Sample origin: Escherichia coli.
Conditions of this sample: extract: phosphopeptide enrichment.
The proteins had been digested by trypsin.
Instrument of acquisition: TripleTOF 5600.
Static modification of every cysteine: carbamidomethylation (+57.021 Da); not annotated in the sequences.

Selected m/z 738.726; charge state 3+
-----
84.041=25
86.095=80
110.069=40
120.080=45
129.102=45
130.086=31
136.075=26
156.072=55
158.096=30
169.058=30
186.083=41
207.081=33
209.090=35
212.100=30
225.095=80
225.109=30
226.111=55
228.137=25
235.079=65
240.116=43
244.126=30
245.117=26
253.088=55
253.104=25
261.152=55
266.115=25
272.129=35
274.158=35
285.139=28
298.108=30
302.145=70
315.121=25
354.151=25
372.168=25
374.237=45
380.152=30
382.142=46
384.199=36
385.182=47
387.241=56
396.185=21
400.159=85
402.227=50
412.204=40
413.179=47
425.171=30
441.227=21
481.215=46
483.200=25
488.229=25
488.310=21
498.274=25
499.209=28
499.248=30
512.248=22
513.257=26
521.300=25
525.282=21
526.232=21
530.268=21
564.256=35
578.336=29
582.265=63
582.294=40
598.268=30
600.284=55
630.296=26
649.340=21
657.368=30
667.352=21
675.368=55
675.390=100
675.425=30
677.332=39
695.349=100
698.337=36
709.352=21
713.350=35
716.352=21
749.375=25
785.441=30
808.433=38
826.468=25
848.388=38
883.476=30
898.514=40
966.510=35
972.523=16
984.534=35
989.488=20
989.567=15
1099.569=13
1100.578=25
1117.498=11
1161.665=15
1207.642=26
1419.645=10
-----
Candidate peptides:
- N(deam)HFVTILGTIQGEQPGFINK - very strong, 99%
Mods: deamidation on N1 | Formula: C101H156N26O30 | Cleavages seen: 13 of 19 | Protein match: Outer membrane protein Slp (slp, P37194) | Neutral mass: 2213.156 Da | Residues the ladder does not order: N1-H2, V4-T5, L7-G8, I10-Q11, G12-E13, N19-K20
Fragment matches:
- y2, 261.152
- y3, 374.237
- y4, 521.300
- y5, 578.336
- y6, 675.390
- y7^2+, 402.227
- y9, 989.488
- b2, 253.088
- b3, 400.159
- b5, 600.284
- b6, 713.350
- b8, 883.476
- b9, 984.534
- y1-H2O, 129.102
- y1-NH3, 130.086
- y2-NH3, 244.126
- y10-H2O, 1099.569
- y18-H2O^2+, 972.523
- b2-H2O, 235.079
- b3-H2O, 382.142
- b4-H2O, 481.215
- b5-H2O, 582.265
- b6-H2O, 695.349
- b7-H2O, 808.433
- b9-H2O, 966.510
- b11-H2O, 1207.642
- a2, 225.095
- a3, 372.168
- int. HFV, 384.199
- imm(L/I), 86.095
- imm(H), 110.069
- imm(F), 120.080